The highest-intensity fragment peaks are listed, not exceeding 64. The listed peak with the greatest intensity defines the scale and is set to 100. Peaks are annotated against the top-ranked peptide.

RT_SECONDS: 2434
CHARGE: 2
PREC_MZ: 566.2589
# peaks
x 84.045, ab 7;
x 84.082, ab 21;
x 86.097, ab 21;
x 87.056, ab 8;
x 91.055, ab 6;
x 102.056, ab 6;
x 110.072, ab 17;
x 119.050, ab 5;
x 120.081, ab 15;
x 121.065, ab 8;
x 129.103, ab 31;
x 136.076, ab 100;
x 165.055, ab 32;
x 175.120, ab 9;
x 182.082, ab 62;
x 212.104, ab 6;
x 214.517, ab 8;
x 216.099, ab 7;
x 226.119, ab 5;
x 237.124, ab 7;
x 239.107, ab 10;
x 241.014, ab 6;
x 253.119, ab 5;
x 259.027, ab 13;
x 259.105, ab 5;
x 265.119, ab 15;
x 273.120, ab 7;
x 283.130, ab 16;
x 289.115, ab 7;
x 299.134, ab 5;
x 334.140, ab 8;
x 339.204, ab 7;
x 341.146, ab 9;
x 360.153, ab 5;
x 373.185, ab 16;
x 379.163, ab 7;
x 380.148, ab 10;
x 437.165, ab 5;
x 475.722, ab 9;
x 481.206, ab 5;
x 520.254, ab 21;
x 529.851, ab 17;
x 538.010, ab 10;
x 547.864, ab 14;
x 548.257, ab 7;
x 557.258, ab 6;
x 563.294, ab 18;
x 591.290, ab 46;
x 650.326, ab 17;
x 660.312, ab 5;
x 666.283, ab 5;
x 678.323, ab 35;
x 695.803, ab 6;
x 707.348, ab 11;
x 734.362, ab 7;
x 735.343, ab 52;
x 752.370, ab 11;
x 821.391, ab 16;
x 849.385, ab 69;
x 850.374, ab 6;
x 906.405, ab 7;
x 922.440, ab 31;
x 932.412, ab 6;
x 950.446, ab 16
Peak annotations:
182.082	y(1) +Y
283.130	y(2) +T
373.185	b(3) +RSE
520.254	b(4) +F
591.290	b(5) +A
678.323	b(6) +S
735.343	b(7) +G
849.385	b(8) +N
475.722	b(9)^2+ +T
265.119	y(2)-H2O
379.163	y(3)-H2O
380.148	y(3)-NH3
437.165	y(4)-NH3
660.312	b(6)-H2O
563.294	a(5)
650.326	a(6)
707.348	a(7)
821.391	a(8)
557.258	precursor-H2O^2+
216.099	int. NT
259.105	int. SGN
273.120	int. GNT
360.153	int. SGNT
84.045	imm. E-H2O
87.056	imm. N
102.056	imm. E
120.081	imm. F
136.076	imm. Y
Peptide call: RSEFASGNTY
Chance of being right: 99%
Runners-up: none in contention
Modified residues: none | Monoisotopic mass: 1130.4993 Da | Precursor mass error: +3.5 ppm | Explained intensity: 60% | Cleavages seen: 7 of 9 | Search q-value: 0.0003 | Organism: Homo sapiens | Precursor neutral mass: 1130.503 Da | Residues the ladder does not order: R1-E3

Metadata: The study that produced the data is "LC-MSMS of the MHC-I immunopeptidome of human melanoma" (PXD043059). This sample is of Homo sapiens origin. The peptides were not produced by a protease digestion step. The mass spectrometer used for acquisition was orbitrap.